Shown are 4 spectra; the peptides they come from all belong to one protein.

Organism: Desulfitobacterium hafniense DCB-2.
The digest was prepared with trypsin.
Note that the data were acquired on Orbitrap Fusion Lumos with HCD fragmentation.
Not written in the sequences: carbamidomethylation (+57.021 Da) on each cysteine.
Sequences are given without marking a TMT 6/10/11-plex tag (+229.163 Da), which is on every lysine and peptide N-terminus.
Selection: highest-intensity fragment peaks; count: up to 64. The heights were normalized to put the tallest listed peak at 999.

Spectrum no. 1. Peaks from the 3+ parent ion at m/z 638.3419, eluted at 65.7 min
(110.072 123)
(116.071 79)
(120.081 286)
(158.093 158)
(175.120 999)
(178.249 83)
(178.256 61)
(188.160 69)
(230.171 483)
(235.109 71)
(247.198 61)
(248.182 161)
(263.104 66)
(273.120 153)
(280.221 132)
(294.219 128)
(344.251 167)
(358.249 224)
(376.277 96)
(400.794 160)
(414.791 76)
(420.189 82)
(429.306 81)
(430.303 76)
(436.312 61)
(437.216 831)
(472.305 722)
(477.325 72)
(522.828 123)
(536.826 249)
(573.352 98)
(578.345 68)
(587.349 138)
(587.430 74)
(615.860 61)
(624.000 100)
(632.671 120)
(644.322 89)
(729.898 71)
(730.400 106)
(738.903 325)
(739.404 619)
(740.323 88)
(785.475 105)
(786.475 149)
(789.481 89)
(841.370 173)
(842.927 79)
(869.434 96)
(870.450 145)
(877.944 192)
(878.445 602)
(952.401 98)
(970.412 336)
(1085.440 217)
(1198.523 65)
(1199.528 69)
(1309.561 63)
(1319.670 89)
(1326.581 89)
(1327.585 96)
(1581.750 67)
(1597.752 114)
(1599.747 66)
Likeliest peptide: KQIDETTSDFDR
Probability: 99%
Other contenders: nothing close
Fragment assignments:
120.081 → imm(F)
158.093 → y(1)-NH3
175.120 → y(1)
230.171 → whole tag
235.109 → int DF-CO
263.104 → int DF
273.120 → y(2)-NH3
294.219 → b(1) 2+
358.249 → b(2) 2+
414.791 → b(3) 2+
420.189 → y(3)-NH3
437.216 → y(3)
472.305 → b(4) 2+
536.826 → b(5) 2+
578.345 → b(6)-H2O 2+
587.349 → b(6) 2+
587.430 → b(1)
632.671 → parent-NH3 3+
729.898 → b(9)-H2O 2+
730.400 → b(9)-H2O 2+ isotope
738.903 → b(9) 2+
740.323 → y(6)
841.370 → y(7)
952.401 → y(8)-H2O
970.412 → y(8)
1085.440 → y(9)
1198.523 → y(10)
1199.528 → y(10) isotope
1309.561 → y(11)-NH3
1326.581 → y(11)
1327.585 → y(11) isotope

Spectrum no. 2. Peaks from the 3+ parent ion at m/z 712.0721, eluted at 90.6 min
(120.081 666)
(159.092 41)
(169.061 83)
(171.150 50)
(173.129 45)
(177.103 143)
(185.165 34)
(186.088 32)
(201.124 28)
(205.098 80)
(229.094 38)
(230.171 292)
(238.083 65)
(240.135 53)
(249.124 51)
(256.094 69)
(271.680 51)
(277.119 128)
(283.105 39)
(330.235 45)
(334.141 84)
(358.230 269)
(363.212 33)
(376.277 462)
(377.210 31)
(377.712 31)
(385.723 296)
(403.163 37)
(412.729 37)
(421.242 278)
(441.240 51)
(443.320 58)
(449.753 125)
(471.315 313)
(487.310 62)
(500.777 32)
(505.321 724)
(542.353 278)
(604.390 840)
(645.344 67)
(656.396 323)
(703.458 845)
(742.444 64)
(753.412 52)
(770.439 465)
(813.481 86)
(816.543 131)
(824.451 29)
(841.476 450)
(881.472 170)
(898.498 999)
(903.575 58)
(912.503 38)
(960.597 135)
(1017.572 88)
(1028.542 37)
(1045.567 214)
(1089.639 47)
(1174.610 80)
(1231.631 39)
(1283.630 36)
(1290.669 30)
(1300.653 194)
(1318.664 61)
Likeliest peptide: QIANNAGFEGSIVVEK
Probability: 99%
Other contenders: nothing close
Fragment assignments:
120.081 → imm(F)
173.129 → int SI-CO
177.103 → int GF-CO
186.088 → int AN
201.124 → int SI
205.098 → int GF
229.094 → int NN
230.171 → whole tag
249.124 → int FE-CO
277.119 → int FE
330.235 → a(1)
334.141 → int GFE
358.230 → b(1)
376.277 → y(1)
443.320 → a(2)
471.315 → b(2)
487.310 → y(2)-H2O
505.321 → y(2)
542.353 → b(3)
604.390 → y(3)
656.396 → b(4)
703.458 → y(4)
742.444 → a(5)
753.412 → b(5)-NH3
770.439 → b(5)
813.481 → a(6)
816.543 → y(5)
824.451 → b(6)-NH3
841.476 → b(6)
881.472 → b(7)-NH3
898.498 → b(7)
903.575 → y(6)
960.597 → y(7)
1017.572 → a(8)
1028.542 → b(8)-NH3
1045.567 → b(8)
1089.639 → y(8)
1174.610 → b(9)
1231.631 → b(10)
1290.669 → a(11)
1300.653 → b(11)-H2O
1318.664 → b(11)

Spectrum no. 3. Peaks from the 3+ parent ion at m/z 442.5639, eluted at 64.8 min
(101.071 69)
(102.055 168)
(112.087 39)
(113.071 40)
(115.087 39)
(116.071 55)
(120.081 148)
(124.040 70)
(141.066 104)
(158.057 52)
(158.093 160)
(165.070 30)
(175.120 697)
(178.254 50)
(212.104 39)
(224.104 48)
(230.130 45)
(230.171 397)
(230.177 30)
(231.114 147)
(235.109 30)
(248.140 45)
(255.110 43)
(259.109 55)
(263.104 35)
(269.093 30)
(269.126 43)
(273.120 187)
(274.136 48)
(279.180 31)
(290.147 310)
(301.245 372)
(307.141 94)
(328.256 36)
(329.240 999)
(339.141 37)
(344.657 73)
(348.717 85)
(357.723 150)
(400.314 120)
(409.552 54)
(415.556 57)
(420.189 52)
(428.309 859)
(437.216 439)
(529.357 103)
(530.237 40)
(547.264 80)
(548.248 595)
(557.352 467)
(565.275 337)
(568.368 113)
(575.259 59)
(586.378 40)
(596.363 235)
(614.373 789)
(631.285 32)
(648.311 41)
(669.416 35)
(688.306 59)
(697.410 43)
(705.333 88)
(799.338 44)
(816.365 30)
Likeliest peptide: VVEGM[Oxidation]QFDR
Probability: 99%
Other contenders: nothing close
Fragment assignments:
101.071 → imm(Q)
102.055 → imm(E)
112.087 → imm(R-NH3)
120.081 → imm(F)
158.093 → y(1)-NH3
175.120 → y(1)
230.171 → whole tag
235.109 → int FD-CO
263.104 → int FD
273.120 → y(2)-NH3
274.136 → y(4)-H2O 2+
290.147 → y(2)
301.245 → a(1)
329.240 → b(1)
400.314 → a(2)
420.189 → y(3)-NH3
428.309 → b(2)
437.216 → y(3)
529.357 → a(3)
547.264 → y(4)-H2O
548.248 → y(4)-NH3
557.352 → b(3)
565.275 → y(4)
586.378 → a(4)
596.363 → b(4)-H2O
614.373 → b(4)
648.311 → y(5)-CH4SO
697.410 → b(5)-CH4SO
705.333 → y(6)-CH4SO

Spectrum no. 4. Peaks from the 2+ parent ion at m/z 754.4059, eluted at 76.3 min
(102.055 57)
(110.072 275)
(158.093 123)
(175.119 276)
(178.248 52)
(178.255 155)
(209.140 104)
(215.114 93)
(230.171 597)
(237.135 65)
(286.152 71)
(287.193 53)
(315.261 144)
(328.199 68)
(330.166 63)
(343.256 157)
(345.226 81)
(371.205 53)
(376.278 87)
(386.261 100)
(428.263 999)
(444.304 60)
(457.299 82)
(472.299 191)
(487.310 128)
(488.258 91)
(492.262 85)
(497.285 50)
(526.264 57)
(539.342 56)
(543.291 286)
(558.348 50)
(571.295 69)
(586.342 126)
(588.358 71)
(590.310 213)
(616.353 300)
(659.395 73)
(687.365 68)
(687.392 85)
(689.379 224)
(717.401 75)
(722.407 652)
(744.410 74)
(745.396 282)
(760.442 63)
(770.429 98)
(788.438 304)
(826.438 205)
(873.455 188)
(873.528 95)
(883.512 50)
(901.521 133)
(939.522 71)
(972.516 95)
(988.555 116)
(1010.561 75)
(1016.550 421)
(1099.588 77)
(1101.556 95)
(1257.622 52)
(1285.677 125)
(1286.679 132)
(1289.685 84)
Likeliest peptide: LENTTIDM[Oxidation]LGR
Probability: 99%
Other contenders: nothing close
Fragment assignments:
102.055 → imm(E)
158.093 → y(1)-NH3
175.119 → y(1)
215.114 → y(2)-NH3
230.171 → whole tag
315.261 → a(1)
328.199 → y(3)-NH3
330.166 → int TID
343.256 → b(1)
345.226 → y(3)
428.263 → y(4)-CH4SO
444.304 → a(2)
472.299 → b(2)
492.262 → y(4)
543.291 → y(5)-CH4SO
558.348 → a(3)
586.342 → b(3)
659.395 → a(4)
687.392 → b(4)
722.407 → parent-CH4SO 2+
745.396 → parent-H2O 2+
760.442 → a(5)
770.429 → b(5)-H2O
788.438 → b(5)
873.528 → a(6)
883.512 → b(6)-H2O
901.521 → b(6)
972.516 → y(9)-CH4SO
988.555 → a(7)
1016.550 → b(7)
1099.588 → b(8)-CH4SO
1101.556 → y(10)-CH4SO

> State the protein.
Chaperonin GroEL (groEL, B8FNT7).

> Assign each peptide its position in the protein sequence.
VVEGMQFDR (187-195), LENTTIDMLGR (307-317), KQIDETTSDFDR (349-360), QIANNAGFEGSIVVEK (450-465).

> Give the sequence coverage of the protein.
The covered part amounts to 48 of 544 residues (9%).